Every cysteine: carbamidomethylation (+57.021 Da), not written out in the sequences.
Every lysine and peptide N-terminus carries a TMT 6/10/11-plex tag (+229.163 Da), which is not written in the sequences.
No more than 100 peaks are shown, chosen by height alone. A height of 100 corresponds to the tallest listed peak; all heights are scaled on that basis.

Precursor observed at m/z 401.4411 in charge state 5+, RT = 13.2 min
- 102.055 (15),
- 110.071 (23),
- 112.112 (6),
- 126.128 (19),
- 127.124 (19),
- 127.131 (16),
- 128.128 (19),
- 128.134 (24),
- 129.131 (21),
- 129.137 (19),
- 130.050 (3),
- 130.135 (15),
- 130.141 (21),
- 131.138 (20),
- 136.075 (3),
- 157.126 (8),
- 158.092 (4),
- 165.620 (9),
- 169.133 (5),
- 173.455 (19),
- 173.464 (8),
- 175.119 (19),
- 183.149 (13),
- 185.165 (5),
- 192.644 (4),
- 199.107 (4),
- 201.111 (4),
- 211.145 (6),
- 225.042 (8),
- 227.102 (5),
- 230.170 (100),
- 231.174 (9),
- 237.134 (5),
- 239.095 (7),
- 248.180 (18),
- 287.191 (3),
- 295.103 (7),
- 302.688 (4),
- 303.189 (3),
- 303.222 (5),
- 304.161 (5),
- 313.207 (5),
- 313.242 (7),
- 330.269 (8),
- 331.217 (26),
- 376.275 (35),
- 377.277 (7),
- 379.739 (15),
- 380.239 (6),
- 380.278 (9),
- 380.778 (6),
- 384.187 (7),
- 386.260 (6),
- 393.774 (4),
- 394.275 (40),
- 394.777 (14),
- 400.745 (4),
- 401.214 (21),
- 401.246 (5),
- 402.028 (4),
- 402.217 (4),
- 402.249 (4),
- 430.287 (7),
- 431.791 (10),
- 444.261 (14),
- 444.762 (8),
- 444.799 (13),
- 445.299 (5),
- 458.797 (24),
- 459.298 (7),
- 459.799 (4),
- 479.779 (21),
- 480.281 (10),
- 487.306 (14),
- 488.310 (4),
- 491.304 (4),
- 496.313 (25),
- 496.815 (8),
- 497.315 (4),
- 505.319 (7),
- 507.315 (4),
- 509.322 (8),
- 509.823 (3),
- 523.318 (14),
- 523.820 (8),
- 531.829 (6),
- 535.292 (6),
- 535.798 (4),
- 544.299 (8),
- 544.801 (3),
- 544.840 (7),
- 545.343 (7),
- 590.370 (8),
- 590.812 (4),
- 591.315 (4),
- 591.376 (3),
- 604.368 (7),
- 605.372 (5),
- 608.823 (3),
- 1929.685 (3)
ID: TVKEEAEKPER
Conf.: secure, 99%
Modifications: only the fixed ones
Chemical formula: C79[13C]12H154N19[15N]3O27
Monoisotopic mass: 2002.1667 Da
Backbone bonds with an ion: 10 of 10
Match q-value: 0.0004
Protein: Glucosidase 2 subunit beta (PRKCSH, P14314)
Protein's organism: Homo sapiens
Order taken from the database: none
Annotation:
y1 175.119
y2 304.161
y3++ 201.111
y4++ 379.739
y5++ 444.261
y6++ 479.779
y7++ 544.299
y8++ 608.823
b1 331.217
b2 430.287
b3++ 394.275
b4++ 458.797
b5++ 523.318
y1-NH3 158.092
y3-NH3 384.187
y7-H2O++ 535.292
a1 303.222
E immonium 102.055
cleaved tag 230.170
reporter ion 126.128
reporter ion 127.124
reporter ion 127.131
reporter ion 128.128
reporter ion 128.134
reporter ion 129.131
reporter ion 129.137
reporter ion 130.135
reporter ion 130.141
reporter ion 131.138
cleaved tag 13C 231.174
y4++ 13C 380.239
b3++ 13C 394.777
y5++ 13C 444.762
b4++ 13C 459.298
b4++ 13C2 459.799
y6++ 13C 480.281
b5++ 13C 523.820
y7-H2O++ 13C 535.798
y7++ 13C 544.801

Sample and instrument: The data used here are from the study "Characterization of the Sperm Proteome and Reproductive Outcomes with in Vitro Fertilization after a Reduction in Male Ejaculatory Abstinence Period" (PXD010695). Source species: Homo sapiens. Experimental condition: material: sperm from semen; clinical group: normal. Digestion protease: trypsin. How were the spectra acquired? On Orbitrap Fusion, using HCD.